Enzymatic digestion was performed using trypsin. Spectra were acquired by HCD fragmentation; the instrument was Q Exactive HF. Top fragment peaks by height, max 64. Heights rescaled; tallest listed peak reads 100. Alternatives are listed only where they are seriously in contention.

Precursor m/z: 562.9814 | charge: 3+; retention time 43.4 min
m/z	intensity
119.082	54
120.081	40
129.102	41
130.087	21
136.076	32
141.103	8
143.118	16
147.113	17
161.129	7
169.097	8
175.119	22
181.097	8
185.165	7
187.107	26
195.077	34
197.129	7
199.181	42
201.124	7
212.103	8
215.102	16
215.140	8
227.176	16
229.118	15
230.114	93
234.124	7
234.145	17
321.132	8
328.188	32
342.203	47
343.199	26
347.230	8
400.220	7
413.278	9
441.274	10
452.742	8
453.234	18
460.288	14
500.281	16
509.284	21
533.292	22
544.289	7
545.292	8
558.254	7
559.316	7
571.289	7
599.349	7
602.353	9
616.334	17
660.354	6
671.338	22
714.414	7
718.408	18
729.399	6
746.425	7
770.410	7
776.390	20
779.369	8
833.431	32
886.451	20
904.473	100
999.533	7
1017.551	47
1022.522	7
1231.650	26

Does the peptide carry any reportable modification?
Yes, record carbamidomethylation on K10.

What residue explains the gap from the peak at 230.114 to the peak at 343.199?
Spacing 113.085 -> leucine or isoleucine (L/I), residue mass 113.084.

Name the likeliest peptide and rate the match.
  TQLIDVIADK[Carbamidomethyl]ADLSK | highly likely, 85%

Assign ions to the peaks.
129.102 → y(1)-18
130.087 → y(1)-17
147.113 → y(1)
187.107 → internal DV-28
199.181 → internal LI-28
201.124 → internal LS
212.103 → b(2)-18
215.102 → internal DV
227.176 → internal LI
229.118 → internal ID
230.114 → b(2)
234.145 → y(2)
328.188 → internal IDV
342.203 → internal LID
343.199 → b(3)
347.230 → y(3)
441.274 → internal LIDV
452.742 → y(8)(2+)
500.281 → y(9)-18(2+)
509.284 → y(9)(2+)
533.292 → y(5)
616.334 → y(11)(2+)
718.408 → y(6)
833.431 → y(7)
886.451 → y(8)-18
904.473 → y(8)
999.533 → y(9)-18
1017.551 → y(9)
1231.650 → y(11)

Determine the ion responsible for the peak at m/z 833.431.
It is y(7) at m/z 833.431: the last 7 residues (DKADLSK), charge 1+.

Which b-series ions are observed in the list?
b2 and b3.

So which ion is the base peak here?
That's y(8) at m/z 904.473, in other words the last 8 residues (ADKADLSK), charge 1+.

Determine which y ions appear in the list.
y1, y2, y3, y5, y6, y7, y8, y9 and y11.